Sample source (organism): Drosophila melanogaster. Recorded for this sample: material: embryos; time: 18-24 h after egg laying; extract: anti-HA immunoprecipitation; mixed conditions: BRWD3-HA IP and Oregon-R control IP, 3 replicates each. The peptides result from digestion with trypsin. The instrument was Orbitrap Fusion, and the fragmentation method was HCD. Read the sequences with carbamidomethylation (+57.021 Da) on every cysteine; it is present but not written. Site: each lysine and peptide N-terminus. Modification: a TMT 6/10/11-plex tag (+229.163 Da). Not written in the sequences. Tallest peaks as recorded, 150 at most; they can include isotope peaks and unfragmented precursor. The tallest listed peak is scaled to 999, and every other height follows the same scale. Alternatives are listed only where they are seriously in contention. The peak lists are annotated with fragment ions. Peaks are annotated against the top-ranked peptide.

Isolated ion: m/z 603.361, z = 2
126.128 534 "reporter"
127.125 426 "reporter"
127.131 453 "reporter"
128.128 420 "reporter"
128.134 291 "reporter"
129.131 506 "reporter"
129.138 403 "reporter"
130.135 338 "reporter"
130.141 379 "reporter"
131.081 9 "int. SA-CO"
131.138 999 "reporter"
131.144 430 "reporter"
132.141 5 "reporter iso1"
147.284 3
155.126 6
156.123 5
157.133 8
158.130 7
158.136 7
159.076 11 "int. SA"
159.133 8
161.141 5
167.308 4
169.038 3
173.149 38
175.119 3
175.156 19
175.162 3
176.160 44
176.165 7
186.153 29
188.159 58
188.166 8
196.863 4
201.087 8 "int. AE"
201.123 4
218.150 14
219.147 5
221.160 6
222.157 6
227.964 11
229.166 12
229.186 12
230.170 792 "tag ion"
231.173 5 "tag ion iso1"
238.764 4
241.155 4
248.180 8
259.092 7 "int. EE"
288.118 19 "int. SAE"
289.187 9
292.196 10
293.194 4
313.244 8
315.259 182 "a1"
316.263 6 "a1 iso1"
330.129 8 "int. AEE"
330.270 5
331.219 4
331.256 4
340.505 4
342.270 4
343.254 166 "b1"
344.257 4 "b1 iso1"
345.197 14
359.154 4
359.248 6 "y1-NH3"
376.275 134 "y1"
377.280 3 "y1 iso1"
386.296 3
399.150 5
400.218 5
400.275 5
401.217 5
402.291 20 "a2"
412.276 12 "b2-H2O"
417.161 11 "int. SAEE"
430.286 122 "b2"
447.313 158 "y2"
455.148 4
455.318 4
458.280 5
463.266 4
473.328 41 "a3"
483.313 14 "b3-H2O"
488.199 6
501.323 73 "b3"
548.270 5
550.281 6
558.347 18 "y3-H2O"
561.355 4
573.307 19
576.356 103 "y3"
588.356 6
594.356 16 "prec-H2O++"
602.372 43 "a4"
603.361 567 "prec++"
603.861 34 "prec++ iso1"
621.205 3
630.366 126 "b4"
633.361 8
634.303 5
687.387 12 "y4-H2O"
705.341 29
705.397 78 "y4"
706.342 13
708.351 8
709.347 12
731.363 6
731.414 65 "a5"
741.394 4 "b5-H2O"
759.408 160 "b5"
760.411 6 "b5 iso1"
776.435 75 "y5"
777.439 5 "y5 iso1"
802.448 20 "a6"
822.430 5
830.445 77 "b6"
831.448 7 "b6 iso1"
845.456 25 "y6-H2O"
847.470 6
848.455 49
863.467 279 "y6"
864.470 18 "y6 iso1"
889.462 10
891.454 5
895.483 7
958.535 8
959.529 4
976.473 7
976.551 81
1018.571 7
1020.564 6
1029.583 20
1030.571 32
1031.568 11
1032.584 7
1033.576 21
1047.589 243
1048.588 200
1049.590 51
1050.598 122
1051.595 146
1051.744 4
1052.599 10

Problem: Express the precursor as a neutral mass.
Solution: Neutral mass = 2 × (m/z − 1.00728) = 1204.707 Da.

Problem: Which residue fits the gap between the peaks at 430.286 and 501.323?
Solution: Peak-to-peak difference 71.037; matches alanine (A), residue mass 71.037.

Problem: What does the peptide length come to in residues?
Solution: Number of residues: 7.

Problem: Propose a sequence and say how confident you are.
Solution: ISAEEAK (confidence 95%)